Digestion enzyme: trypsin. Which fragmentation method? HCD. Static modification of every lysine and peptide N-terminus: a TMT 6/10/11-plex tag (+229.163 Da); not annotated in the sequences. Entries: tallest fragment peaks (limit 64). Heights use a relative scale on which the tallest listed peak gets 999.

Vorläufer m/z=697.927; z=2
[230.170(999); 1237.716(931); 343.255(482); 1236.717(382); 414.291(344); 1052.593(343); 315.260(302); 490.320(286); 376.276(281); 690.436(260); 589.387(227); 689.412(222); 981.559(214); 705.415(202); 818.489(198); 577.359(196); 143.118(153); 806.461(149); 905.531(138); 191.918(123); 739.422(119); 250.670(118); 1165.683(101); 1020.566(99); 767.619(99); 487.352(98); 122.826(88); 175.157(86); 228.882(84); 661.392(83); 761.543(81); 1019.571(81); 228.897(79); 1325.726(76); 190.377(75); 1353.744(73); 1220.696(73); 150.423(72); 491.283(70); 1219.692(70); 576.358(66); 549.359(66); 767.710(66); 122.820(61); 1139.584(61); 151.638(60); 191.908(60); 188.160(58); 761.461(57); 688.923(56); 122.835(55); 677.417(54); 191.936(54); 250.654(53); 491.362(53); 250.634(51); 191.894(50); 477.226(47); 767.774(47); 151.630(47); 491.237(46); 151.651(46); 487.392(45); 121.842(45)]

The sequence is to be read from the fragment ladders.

A precursor at m/z 697.927 with charge 2+ means a neutral mass of 1393.839 Da.

y series, read from the C-terminus, starting from water plus a proton (19.018):
y1 376.276: +357.258 = K(+229.16)
y2 490.320: +114.044 = N
y3 589.387: +99.067 = V
y4 690.436: +101.049 = T
y5 818.489: +128.053 = Q
y6 981.559: +163.070 = Y
y7 1052.593: +71.034 = A
The gap from the last y ion to the whole peptide (MH+) is 342.25, which corresponds to L/I with the terminal +229.16

The b ladder begins at 1.007 (a proton) and is read from the N-terminus:
b1 343.255: +342.248 = L/I with the terminal +229.16
b2 414.291: +71.036 = A
b3 577.359: +163.068 = Y
b4 705.415: +128.056 = Q
b5 806.461: +101.046 = T
b6 905.531: +99.070 = V
b7 1019.571: +114.040 = N
Remaining mass between the last b ion and MH+ - H2O: 357.27 = K(+229.16)

For the matched peptide, IAYQTVNK, the calculated mass is 1393.833 Da. Note that the steps do not separate L from I.

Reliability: confident
Annotation:
mz,ion
230.170,cleaved tag
315.260,a1
343.255,b1
376.276,y1
414.291,b2
490.320,y2
491.283,y6²⁺
549.359,a3
577.359,b3
589.387,y3
677.417,a4
688.923,precursor-H2O²⁺
689.412,precursor-NH3²⁺
690.436,y4
705.415,b4
806.461,b5
818.489,y5
905.531,b6
981.559,y6
1019.571,b7
1020.566,b7 iso1
1052.593,y7